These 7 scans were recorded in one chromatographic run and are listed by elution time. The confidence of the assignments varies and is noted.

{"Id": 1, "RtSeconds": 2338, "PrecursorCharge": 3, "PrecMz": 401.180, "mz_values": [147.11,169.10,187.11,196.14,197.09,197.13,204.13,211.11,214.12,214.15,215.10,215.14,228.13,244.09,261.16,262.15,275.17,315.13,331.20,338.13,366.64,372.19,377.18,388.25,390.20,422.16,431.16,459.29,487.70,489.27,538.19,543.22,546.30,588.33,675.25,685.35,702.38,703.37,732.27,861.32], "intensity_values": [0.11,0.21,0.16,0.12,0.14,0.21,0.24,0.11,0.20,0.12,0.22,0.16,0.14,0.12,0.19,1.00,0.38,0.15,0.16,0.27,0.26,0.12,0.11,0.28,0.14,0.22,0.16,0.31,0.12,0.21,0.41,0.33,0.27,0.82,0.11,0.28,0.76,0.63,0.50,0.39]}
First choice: unidentified

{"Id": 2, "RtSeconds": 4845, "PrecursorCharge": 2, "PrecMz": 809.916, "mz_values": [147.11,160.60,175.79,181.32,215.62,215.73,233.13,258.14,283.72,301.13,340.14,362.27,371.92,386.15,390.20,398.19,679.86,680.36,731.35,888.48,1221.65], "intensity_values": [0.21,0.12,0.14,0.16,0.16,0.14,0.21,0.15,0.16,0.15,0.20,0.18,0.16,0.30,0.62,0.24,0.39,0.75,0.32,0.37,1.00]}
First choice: PYHGYISLNAINEK
Estimated confidence: fairly high, 90%
Modified residues: none
Bonds covered: 5 of 13
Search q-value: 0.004
Explained peaks:
y1 147.11
a2 233.13
y2-H2O 258.14
int. YH 301.13
y3 390.20
b3 398.19
y12++ 679.86
b6 731.35
y8 888.48
y11 1221.65

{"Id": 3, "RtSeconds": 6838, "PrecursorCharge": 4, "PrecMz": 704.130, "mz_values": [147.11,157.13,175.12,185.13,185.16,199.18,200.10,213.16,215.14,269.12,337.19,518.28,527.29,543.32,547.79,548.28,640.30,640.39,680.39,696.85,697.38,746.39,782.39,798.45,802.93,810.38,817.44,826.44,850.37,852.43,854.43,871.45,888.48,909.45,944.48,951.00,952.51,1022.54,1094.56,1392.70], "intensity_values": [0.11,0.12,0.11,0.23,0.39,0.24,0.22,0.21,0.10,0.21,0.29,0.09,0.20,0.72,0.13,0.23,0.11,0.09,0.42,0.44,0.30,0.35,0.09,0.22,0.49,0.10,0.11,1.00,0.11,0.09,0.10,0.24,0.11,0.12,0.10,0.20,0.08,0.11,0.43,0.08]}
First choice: RQEILGEPNGILVIEDFAHHPTAVR isolated at M+2
Estimated confidence: high, 99%
Modified residues: none
Bonds covered: 13 of 24
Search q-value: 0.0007
Explained peaks:
y1 175.12
int. LV-CO 185.16
int. LV 213.16
int. PNG 269.12
y9++ 518.28
b4 527.29
y5 543.32
b10++ 547.79
b10++ isotope 548.28
y11++ 640.30
y6 680.39
y12++ 696.85
y13++ 746.39
a7 798.45
y14++ 802.93
y7 817.44
b7 826.44
y8-NH3 871.45
y8 888.48
b10 1094.56
y12 1392.70

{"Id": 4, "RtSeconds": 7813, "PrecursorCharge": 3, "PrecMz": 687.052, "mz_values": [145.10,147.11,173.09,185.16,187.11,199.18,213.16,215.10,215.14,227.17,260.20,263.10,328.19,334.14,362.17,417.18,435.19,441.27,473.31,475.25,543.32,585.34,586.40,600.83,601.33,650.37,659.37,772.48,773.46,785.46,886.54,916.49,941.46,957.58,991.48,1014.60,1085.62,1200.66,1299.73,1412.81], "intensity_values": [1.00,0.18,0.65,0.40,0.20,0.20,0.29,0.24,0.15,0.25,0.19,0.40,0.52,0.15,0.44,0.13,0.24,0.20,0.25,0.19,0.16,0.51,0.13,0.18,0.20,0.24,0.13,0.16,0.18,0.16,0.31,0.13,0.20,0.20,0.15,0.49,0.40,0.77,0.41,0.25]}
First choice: TAFDVILVDAGANK[Carboxymethyl]INVIK
Estimated confidence: medium, 75%
Explained peaks:
a2 145.10
y1 147.11
b2 173.09
int. VI-CO 185.16
int. DV-CO 187.11
int. IL-CO 199.18
int. VI 213.16
int. DV 215.10
int. IL 227.17
y2 260.20
int. FD 263.10
int. DVI 328.19
int. AFD 334.14
int. FDV 362.17
b4-H2O 417.18
b4 435.19
int. DVIL 441.27
y4 473.31
int. FDVI 475.25
y10++ 543.32
y5 586.40
y11++ 600.83
y11++ isotope 601.33
y12++ 650.37
y7 886.54
y8 957.58
y9 1014.60
y10 1085.62
y11 1200.66
y12 1299.73
y13 1412.81

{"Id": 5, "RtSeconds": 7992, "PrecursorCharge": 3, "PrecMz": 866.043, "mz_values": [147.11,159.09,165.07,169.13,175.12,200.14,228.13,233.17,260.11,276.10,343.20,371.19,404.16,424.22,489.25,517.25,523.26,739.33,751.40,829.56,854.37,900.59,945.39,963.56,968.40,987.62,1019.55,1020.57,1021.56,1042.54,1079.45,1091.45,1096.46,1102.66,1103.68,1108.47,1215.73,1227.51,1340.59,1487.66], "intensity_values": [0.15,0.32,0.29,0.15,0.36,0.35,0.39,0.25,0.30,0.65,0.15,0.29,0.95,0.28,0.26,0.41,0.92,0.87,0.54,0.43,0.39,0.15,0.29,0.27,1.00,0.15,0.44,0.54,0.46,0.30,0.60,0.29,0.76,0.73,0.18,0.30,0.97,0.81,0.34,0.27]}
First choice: WEASENDLYFLMQNDTDSFNR isolated at M+1
Estimated confidence: high, 99%
Modified residues: none
Bonds covered: 10 of 20
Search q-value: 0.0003
Explained peaks:
W immonium 159.09
y1 175.12
int. MQ 260.11
int. LYF 424.22
y4 523.26
y6 739.33
y7 854.37
b8 945.39
y8 968.40
y9-NH3 1079.45
b9-NH3 1091.45
y9 1096.46
b9 1108.47
y10 1227.51
y11 1340.59
y12 1487.66

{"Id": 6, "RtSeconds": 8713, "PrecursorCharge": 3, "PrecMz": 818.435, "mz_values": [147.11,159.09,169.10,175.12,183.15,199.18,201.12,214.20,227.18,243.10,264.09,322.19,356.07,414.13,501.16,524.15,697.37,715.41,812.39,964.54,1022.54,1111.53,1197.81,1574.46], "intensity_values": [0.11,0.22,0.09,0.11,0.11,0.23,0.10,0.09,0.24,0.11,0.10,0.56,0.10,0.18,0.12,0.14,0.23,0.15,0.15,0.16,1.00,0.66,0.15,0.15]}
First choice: LIIGQVDVLETM[Oxidation]TPLDFLDFR isolated at M+2
Estimated confidence: fairly high, 90%
Modified residues: oxidation on M12
Bonds covered: 6 of 20
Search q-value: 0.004
Explained peaks:
y1 175.12
a2 199.18
b2 227.18
y2 322.19
y5 697.37
y6 812.39
y8 1022.54

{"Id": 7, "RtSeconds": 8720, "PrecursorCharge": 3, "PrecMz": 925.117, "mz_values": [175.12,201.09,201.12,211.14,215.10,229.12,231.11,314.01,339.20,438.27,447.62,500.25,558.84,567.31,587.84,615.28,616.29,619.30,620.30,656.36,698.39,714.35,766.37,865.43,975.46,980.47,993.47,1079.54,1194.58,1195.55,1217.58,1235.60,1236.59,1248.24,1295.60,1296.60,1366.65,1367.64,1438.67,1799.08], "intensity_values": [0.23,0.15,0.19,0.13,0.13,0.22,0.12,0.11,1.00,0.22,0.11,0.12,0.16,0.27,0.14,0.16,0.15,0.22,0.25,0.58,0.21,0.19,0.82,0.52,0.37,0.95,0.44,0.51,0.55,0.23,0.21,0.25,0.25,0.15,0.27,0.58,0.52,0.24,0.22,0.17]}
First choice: QFAGIDVFDIEVAATDVDVFC[Carbamidomethyl]NAVR isolated at M+2
Estimated confidence: fairly high, 90%
Modified residues: carbamidomethylation on C21
Bonds covered: 11 of 24
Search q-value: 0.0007
Explained peaks:
y1 175.12
int. ID-CO 201.12
int. DV 215.10
int. ID 229.12
b5-NH3 500.25
b6-NH3 615.28
y5 619.30
y5 isotope 620.30
b7-NH3 714.35
y6 766.37
y7 865.43
b9-H2O 975.46
y8 980.47
b9 993.47
y9 1079.54
y10 1194.58
b11-H2O 1217.58
b11 1235.60
y11 1295.60
y11 isotope 1296.60
y12 1366.65

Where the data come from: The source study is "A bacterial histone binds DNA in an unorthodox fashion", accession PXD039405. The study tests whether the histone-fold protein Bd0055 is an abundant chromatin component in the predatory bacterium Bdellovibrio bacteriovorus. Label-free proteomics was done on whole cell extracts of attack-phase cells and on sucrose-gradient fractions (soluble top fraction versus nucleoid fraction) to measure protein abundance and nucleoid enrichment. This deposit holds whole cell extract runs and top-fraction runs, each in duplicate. Recorded for this sample: organism: Bdellovibrio bacteriovorus; material: cells; extract: whole cell extract; method: Q Exactive, HCD, 120 min gradient. The protease here was trypsin. How were the ions fragmented? By HCD.